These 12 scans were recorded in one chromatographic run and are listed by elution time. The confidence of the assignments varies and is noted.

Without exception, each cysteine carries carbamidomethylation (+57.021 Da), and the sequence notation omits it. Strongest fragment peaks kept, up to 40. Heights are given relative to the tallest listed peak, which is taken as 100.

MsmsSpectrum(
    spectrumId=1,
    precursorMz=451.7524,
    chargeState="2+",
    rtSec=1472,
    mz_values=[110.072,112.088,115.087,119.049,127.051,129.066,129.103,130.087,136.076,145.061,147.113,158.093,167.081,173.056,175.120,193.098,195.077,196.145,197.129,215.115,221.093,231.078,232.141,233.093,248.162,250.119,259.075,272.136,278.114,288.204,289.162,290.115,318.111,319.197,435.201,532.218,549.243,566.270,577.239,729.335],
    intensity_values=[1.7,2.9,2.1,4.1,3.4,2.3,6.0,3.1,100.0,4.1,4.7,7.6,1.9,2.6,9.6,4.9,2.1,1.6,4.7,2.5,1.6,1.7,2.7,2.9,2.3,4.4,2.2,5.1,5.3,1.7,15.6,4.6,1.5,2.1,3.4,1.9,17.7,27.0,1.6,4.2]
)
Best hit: QINDLTAK
ID confidence: probable, 90%
Also possible: none close
Mods: none | Bonds covered: 2 of 7 | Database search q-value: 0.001 | From protein: Flagellar hook-associated protein 1 (flgK, A0A0B7GSY7) | Position in protein: 178-185 | Observed mass: 901.490 Da
Marked peaks: 147.11 [y1], 319.20 [y3], 129.10 [y1-H2O], 130.09 [y1-NH3]

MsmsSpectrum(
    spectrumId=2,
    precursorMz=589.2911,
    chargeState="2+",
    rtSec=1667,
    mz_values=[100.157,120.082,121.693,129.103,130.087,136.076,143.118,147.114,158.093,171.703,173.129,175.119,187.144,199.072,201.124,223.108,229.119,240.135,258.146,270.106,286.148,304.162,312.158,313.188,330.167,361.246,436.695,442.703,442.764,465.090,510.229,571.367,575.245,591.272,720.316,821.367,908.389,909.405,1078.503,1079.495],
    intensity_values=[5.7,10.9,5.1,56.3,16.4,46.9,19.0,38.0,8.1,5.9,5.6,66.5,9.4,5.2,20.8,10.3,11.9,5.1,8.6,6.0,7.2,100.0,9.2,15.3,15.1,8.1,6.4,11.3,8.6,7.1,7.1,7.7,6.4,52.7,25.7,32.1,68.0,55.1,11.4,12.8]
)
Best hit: VGLSTETADER
ID confidence: confident, 99%
Also possible: none close
Mods: none | Bonds covered: 7 of 10 | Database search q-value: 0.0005 | From protein: Cation-transporting P-type ATPase N-terminal domain-containing protein (TPHV1_50145, A0A0B7H0U8) | Position in protein: 26-36 | Observed mass: 1176.568 Da
Marked peaks: 175.12 [y1], 304.16 [y2], 591.27 [y5], 720.32 [y6], 821.37 [y7], 908.39 [y8], 1078.50 [y10], 158.09 [y1-NH3], 286.15 [y2-H2O], 129.10 [a2], 173.13 [internal LS-CO], 201.12 [internal LS], 240.14 [internal GLS-H2O], 258.15 [internal GLS]

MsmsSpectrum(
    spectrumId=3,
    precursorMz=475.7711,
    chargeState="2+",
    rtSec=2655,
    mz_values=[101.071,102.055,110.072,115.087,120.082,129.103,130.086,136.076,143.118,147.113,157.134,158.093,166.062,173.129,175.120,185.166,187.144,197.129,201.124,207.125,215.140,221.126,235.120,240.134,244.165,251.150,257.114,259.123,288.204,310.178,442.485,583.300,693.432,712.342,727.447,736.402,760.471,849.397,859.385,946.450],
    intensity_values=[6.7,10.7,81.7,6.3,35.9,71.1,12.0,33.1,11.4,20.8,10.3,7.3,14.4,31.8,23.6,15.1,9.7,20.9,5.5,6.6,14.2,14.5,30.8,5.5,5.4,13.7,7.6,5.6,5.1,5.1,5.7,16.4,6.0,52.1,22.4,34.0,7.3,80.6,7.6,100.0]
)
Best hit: TIAEFNKK
ID confidence: unlikely, 25%
Also possible: none close
Observed mass: 949.528 Da
Marked peaks: 147.11 [y1], 736.40 [y6], 215.14 [b2], 129.10 [y1-H2O], 130.09 [y1-NH3], 197.13 [b2-H2O], 187.14 [a2], 102.06 [immonium E], 120.08 [immonium F]

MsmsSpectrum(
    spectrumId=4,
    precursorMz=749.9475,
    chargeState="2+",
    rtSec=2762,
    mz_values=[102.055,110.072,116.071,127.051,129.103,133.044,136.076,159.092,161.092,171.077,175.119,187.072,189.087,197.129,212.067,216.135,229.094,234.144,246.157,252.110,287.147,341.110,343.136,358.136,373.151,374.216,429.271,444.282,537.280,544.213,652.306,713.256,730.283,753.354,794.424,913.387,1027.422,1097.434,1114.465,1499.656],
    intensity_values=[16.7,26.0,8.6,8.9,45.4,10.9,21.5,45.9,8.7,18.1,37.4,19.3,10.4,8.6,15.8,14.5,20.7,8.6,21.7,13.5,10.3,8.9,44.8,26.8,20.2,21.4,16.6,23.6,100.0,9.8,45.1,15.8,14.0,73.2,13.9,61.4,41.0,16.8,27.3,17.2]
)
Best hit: SKNVTILLDAPISK
ID confidence: possible, 60%
Also possible: none close
Observed mass: 1497.880 Da
Marked peaks: 234.14 [y2], 444.28 [y4], 216.14 [b2], 129.10 [y1-H2O]
Another precursor seems to contribute: NGGEWGEITSTSNCTDYQAR, 3+, precursor 749.32. Ions: 175.12 [y1], 229.09 [b3], 246.16 [y2], 358.14 [b4], 374.22 [y3], 537.28 [y4], 544.21 [b5], 652.31 [y5], 730.28 [b7], 753.35 [y6], 913.39 [y7], 1027.42 [y8], 1114.47 [y9]

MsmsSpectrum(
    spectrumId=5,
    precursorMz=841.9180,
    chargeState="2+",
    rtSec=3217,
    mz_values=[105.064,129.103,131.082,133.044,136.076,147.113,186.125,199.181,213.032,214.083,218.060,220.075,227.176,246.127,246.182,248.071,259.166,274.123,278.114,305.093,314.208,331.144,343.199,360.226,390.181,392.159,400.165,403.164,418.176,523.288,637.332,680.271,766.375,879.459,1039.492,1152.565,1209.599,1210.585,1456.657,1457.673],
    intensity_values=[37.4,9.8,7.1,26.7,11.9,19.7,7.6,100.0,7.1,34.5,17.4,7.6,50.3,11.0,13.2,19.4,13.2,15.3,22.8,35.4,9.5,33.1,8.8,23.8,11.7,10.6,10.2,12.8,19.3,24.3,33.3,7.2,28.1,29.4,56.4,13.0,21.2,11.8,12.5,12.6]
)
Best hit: ILSCGLCLENYNVK
ID confidence: confident, 99%
Also possible: none close
Mods: only the fixed ones | Bonds covered: 12 of 13 | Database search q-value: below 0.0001 | From protein: Selenium metabolism protein YedF (yedF, A0A0B7GUF4) | Position in protein: 155-168 | Observed mass: 1681.821 Da
Marked peaks: 147.11 [y1], 246.18 [y2], 360.23 [y3], 523.29 [y4], 637.33 [y5], 766.38 [y6], 879.46 [y7], 1039.49 [y8], 1152.57 [y9], 1209.60 [y10], 1456.66 [y12], 227.18 [b2], 314.21 [b3], 129.10 [y1-H2O], 343.20 [y3-NH3], 199.18 [a2], 218.06 [internal CG], 220.08 [internal SC-CO], 246.13 [internal LC-CO], 248.07 [internal SC], 274.12 [internal LC], 278.11 [internal NY], 305.09 [internal SCG], 331.14 [internal CGL], 392.16 [internal NYN], 403.16 [internal CLE], 418.18 [internal LSCG], 133.04 [immonium C(cam)], 136.08 [immonium Y]

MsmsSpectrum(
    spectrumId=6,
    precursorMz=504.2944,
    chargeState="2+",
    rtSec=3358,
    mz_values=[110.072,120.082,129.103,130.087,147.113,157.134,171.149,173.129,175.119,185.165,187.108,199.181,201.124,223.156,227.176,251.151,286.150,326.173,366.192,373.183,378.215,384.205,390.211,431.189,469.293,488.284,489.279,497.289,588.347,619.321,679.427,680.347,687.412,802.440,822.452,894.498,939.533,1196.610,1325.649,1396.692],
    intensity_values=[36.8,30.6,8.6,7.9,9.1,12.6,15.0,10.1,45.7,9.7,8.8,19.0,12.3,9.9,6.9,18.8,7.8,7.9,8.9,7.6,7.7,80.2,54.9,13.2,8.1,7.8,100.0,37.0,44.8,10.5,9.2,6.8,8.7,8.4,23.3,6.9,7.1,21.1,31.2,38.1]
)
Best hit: LSFASELLK
ID confidence: probable, 90%
Also possible: none close
Mods: none | Bonds covered: 3 of 8 | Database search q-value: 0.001 | From protein: Nuclease SbcCD subunit D (sbcD, A0AAE6M5Y0) | Position in protein: 92-100 | Observed mass: 1006.574 Da
Marked peaks: 147.11 [y1], 894.50 [y8], 201.12 [b2], 129.10 [y1-H2O], 130.09 [y1-NH3], 173.13 [a2], 120.08 [immonium F]
Another precursor seems to contribute: FVHLPIDVVVSQR, 3+, precursor 503.63. Ions: 175.12 [y1], 384.21 [b3], 390.21 [y3], 489.28 [y4], 497.29 [b4], 588.35 [y5], 687.41 [y6], 802.44 [y7], 822.45 [b7]

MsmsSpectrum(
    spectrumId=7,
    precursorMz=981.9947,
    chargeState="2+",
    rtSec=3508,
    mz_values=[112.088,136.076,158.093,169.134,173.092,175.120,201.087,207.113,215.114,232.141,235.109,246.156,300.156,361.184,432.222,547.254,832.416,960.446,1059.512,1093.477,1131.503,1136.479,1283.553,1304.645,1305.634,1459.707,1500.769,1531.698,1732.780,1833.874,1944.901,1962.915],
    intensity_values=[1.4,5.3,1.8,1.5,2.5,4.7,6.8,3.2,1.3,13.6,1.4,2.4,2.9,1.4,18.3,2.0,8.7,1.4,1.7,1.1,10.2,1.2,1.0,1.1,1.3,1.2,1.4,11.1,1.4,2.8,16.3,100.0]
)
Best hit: AYLDPVTNGLNIETTDAR
ID confidence: probable, 90%
Also possible: none close
Mods: none | Bonds covered: 6 of 17 | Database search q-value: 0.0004 | Observed mass: 1961.975 Da
Marked peaks: 175.12 [y1], 246.16 [y2], 361.18 [y3], 1304.65 [y12], 1500.77 [y14], 235.11 [b2], 158.09 [y1-NH3], 207.11 [a2], 112.09 [immonium R-NH3], 136.08 [immonium Y]

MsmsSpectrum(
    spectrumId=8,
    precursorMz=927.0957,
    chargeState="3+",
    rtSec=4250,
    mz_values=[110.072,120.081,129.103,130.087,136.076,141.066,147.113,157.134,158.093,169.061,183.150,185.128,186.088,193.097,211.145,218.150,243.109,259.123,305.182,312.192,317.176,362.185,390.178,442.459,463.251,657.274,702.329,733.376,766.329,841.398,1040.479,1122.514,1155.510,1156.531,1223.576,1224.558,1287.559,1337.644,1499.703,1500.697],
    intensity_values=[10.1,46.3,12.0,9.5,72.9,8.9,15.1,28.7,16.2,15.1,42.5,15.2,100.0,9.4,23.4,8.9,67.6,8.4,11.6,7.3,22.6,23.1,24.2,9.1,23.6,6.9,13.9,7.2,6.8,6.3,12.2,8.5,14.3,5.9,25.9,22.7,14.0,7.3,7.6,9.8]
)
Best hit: AIESDDPIIGYYTWDGDEYISASAK
ID confidence: probable, 90%
Also possible: none close
Mods: none | Bonds covered: 8 of 24 | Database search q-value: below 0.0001 | Observed mass: 2778.265 Da
Marked peaks: 147.11 [y1], 218.15 [y2], 305.18 [y3], 463.25 [y5], 1040.48 [y10], 1155.51 [y11], 185.13 [b2], 841.40 [b8], 129.10 [y1-H2O], 130.09 [y1-NH3], 1224.56 [y22-H2O²⁺], 157.13 [a2], 136.08 [immonium Y]
Another precursor seems to contribute: NAGFVPITNDDAYITCLFGYHM(ox)SR, 3+, precursor 926.76. Ions: 186.09 [b2], 243.11 [b3], 390.18 [b4], 766.33 [y6], 1287.56 [y10]

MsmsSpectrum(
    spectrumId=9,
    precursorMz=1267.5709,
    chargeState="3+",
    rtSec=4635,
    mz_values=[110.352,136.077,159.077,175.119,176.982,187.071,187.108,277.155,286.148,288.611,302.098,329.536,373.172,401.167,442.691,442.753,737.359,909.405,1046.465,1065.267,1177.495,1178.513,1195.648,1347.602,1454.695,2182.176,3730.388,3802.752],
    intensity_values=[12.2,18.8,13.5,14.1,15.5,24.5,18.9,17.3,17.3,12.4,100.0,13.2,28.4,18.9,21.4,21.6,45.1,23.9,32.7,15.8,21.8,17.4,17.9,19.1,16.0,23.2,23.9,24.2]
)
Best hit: GEDVYIDLLTDSGTNAMSADQWAGIMHGDEAYAGAR
ID confidence: probable, 90%
Also possible: none close
Mods: none | Bonds covered: 9 of 35 | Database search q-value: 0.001 | From protein: Tryptophanase (tnaA, A0A0B7GVV4) | Position in protein: 41-76 | Observed mass: 3799.691 Da
Marked peaks: 175.12 [y1], 737.36 [y7], 909.41 [y9], 1046.47 [y10], 1177.50 [y11], 1347.60 [y13], 187.07 [b2], 302.10 [b3], 401.17 [b4], 286.15 [y3-NH3], 159.08 [a2], 373.17 [a4], 277.16 [internal YI], 136.08 [immonium Y]

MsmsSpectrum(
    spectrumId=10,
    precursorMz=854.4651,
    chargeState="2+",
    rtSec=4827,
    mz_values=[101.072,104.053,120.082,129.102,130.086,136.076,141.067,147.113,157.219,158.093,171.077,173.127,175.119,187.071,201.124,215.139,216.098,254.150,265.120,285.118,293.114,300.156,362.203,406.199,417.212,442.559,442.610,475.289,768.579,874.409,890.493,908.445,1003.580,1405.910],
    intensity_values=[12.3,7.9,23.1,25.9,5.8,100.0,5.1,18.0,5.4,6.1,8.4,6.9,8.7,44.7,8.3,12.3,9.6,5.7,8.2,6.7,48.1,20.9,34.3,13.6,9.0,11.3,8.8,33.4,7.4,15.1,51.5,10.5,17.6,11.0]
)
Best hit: EGIYEIISQSILGSAK
ID confidence: probable, 90%
Also possible: none close
Mods: none | Bonds covered: 7 of 15 | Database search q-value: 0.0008 | From protein: Pyrroline-5-carboxylate reductase (proC, A0A0B7GYF4) | Position in protein: 196-211 | Observed mass: 1706.916 Da
Marked peaks: 147.11 [y1], 362.20 [y4], 475.29 [y5], 890.49 [y9], 1003.58 [y10], 187.07 [b2], 300.16 [b3], 129.10 [y1-H2O], 130.09 [y1-NH3], 201.12 [y2-NH3], 216.10 [internal SQ], 265.12 [internal YE-CO], 293.11 [internal YE], 406.20 [internal IYE], 101.07 [immonium Q], 136.08 [immonium Y]

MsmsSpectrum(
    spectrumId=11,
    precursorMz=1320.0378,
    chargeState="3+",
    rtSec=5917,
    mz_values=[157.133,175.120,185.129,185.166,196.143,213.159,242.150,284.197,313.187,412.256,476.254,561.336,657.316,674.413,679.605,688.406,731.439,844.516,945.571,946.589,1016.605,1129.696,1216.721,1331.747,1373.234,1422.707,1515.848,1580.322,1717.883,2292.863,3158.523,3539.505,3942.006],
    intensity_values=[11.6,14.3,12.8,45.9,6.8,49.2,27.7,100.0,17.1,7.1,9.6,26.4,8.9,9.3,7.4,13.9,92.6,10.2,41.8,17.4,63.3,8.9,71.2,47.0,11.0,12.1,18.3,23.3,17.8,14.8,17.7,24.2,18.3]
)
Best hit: LVALQYIENAVEGGRGDSEEIQAALDSLATIGLSTVVR
ID confidence: probable, 90%
Also possible: none close
Mods: none | Bonds covered: 14 of 37 | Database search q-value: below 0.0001 | From protein: HEAT repeat domain-containing protein (FUT82_09015, A0A0B7GSG4) | Position in protein: 68-105 | Observed mass: 3957.092 Da
Marked peaks: 175.12 [y1], 561.34 [y5], 674.41 [y6], 731.44 [y7], 844.52 [y8], 945.57 [y9], 1016.61 [y10], 1129.70 [y11], 1216.72 [y12], 1331.75 [y13], 1515.85 [y15], 213.16 [b2], 284.20 [b3], 688.41 [b6], 185.17 [a2], 157.13 [internal AL-CO], 185.13 [internal AL], 242.15 [internal LQ], 313.19 [internal ALQ], 412.26 [internal VALQ]

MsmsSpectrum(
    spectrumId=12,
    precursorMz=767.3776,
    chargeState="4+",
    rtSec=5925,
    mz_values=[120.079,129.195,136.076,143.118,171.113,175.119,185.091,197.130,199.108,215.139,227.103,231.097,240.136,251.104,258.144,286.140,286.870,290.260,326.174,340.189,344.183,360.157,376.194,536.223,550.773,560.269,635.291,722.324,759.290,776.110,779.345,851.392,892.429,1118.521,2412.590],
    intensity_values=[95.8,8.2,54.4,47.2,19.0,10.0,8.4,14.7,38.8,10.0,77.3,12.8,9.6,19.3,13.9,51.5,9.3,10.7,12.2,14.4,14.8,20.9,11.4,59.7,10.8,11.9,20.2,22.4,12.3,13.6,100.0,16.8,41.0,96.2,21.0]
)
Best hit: GLDYYTGVVFETFLTELPEIGSVCSGGR
ID confidence: probable, 90%
Also possible: none close
Mods: only the fixed ones | Bonds covered: 10 of 27 | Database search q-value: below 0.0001 | From protein: Histidine--tRNA ligase (hisS, A0AAE6M688) | Position in protein: 278-305 | Observed mass: 3065.481 Da
Marked peaks: 175.12 [y1], 376.19 [y4], 536.22 [y5], 635.29 [y6], 722.32 [y7], 779.35 [y8], 892.43 [y9], 1118.52 [y11], 171.11 [b2], 286.14 [b3], 851.39 [b8-H2O], 143.12 [a2], 258.14 [a3], 197.13 [internal LT-H2O], 199.11 [internal PE-CO], 215.14 [internal LT], 227.10 [internal PE], 231.10 [internal ET], 340.19 [internal ELP], 344.18 [internal LTE], 120.08 [immonium F], 136.08 [immonium Y]

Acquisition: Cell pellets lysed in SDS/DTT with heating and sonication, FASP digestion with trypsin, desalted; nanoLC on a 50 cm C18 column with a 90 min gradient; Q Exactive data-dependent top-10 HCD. Cleaved with trypsin. Which instrument? Q Exactive.